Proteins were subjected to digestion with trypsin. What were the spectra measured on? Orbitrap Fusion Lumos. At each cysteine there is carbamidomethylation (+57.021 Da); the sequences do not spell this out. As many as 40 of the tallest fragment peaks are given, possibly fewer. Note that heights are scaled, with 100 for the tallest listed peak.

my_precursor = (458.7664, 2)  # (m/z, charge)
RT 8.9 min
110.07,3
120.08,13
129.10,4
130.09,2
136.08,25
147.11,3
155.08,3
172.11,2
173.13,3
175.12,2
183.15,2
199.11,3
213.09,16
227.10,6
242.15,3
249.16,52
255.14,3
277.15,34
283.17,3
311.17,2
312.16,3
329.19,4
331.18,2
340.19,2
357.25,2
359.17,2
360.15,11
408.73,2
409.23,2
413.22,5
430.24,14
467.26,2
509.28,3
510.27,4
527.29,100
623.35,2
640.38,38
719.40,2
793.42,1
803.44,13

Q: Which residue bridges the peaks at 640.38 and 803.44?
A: gap=163.06; residue=tyrosine (Y); residue mass=163.06

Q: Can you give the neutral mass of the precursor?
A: The m/z less the proton mass (1.00728), all multiplied by 2, is 915.518 Da.

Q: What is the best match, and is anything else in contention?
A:
#1 LYLPTGPR: 99%

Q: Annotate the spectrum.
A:
175.12,y(1)
329.19,y(3)
430.24,y(4)
527.29,y(5)
640.38,y(6)
803.44,y(7)
277.15,b(2)
255.14,y(2)-17
312.16,y(3)-17
413.22,y(4)-17
509.28,y(5)-18
510.27,y(5)-17
623.35,y(6)-17
249.16,a(2)
155.08,int GP
199.11,int PT
136.08,immonium Y

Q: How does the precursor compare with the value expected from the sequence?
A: Error +0.5 ppm vs. calculated m/z 458.7662.

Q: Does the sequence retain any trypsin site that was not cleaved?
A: None.

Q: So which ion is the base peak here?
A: m/z 527.29 is labelled y(5), which refers to the last 5 residues (PTGPR), charge 1+.